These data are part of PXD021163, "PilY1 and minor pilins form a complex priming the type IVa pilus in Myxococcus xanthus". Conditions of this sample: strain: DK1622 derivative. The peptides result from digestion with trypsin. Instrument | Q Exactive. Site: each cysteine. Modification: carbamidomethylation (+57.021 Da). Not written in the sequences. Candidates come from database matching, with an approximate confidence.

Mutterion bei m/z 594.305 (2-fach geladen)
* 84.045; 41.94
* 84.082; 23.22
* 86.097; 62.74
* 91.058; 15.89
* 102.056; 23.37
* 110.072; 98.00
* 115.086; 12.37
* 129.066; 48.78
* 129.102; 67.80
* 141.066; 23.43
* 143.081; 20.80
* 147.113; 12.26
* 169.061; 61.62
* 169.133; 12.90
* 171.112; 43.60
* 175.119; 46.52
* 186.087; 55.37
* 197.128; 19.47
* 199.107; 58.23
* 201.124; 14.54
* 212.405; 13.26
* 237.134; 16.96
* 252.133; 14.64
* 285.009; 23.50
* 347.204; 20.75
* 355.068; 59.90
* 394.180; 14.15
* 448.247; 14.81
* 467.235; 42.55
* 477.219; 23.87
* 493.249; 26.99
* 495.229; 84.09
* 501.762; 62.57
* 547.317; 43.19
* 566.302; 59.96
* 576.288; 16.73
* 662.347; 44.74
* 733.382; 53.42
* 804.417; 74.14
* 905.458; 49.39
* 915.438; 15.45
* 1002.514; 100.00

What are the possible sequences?
GQPTAADVTTAR
Match confidence: secure

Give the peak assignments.
imm(Q-17) (84.045) | b2-17 (169.061) | y1 (175.119) | b2 (186.087) | y3 (347.204) | y4 (448.247) | y10-17^2 (493.249) | y10^2 (501.762) | y5 (547.317) | y6 (662.347) | y7 (733.382) | y8 (804.417) | y9 (905.458) | y10 (1002.514)

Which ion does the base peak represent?
The ion y10 accounts for m/z 1002.514: the last 10 residues (PTAADVTTAR), charge 1+.